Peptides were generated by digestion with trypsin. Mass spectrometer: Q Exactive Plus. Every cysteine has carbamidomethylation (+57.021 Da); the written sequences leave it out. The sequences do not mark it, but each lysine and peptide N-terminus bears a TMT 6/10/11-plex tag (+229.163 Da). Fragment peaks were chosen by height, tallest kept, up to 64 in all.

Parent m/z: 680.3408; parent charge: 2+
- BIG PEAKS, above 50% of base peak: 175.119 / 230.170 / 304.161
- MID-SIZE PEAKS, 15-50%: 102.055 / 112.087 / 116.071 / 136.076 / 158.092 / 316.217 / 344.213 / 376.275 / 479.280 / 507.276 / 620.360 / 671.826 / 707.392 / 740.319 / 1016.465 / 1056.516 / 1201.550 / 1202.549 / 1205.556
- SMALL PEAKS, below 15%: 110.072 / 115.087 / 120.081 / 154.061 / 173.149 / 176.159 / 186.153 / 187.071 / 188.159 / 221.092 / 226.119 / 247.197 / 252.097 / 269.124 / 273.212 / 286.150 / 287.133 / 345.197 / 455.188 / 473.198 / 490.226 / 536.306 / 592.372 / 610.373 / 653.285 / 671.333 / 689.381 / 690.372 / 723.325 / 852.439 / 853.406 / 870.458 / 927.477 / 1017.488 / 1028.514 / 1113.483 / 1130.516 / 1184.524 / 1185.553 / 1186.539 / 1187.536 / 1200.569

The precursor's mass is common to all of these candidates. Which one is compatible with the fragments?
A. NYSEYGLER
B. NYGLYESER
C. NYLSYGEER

Pick C, NYLSYGEER. The counts of b and y ions that match are 8 for A, 8 for B and 15 for C.

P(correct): 99%
Marked peaks: imm E (102.055), imm R-NH3 (112.087), imm Y (136.076), y1-NH3 (158.092), y1 (175.119), int GE (187.071), int YG (221.092), tag ion (230.170), y2-H2O (286.150), y2-NH3 (287.133), y2 (304.161), a1 (316.217), b1 (344.213), y4-NH3 (473.198), a2 (479.280), y4 (490.226), b2 (507.276), a3 (592.372), b3 (620.360), y5 (653.285), precursor-H2O^2 (671.333), precursor-NH3^2 (671.826), b4-H2O (689.381), b4-NH3 (690.372), b4 (707.392), y6 (740.319), b5-H2O (852.439), y7 (853.406), b5 (870.458), b6 (927.477), y8 (1016.465), b7 (1056.516), b8 (1185.553)